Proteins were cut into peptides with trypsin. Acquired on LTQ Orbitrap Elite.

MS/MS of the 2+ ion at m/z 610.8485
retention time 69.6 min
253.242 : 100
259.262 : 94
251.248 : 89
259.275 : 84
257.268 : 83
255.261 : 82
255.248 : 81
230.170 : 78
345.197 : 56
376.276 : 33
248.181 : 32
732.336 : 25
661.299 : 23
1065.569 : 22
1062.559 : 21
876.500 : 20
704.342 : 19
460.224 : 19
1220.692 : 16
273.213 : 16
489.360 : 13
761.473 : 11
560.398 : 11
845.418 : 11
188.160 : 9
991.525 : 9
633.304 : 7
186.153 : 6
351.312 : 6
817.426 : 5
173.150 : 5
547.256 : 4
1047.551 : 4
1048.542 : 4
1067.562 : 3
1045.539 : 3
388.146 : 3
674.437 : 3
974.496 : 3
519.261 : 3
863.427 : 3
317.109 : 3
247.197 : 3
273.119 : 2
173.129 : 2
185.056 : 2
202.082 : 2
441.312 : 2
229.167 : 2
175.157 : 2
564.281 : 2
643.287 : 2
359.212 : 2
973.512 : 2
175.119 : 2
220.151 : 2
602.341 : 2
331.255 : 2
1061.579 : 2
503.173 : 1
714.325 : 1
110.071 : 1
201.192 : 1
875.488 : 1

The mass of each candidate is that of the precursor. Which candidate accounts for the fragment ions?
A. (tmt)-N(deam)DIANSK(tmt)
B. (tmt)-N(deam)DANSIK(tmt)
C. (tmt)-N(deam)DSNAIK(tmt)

C: (tmt)-N(deam)DSNAIK(tmt).

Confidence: confident, 99%
Fragment assignments:
tag ion 230.170
b1 345.197
y1 376.276
b5 732.336
b4 661.299
y6 876.500
a5 704.342
b2 460.224
precursor 1220.692
y2 489.360
y5 761.473
y3 560.398
b6 845.418
a4 633.304
a6 817.426
b3 547.256
int. DSNA 388.146
y4 674.437
a3 519.261
int. DSN 317.109
int. SNA 273.119
b4-18 643.287
b5-18 714.325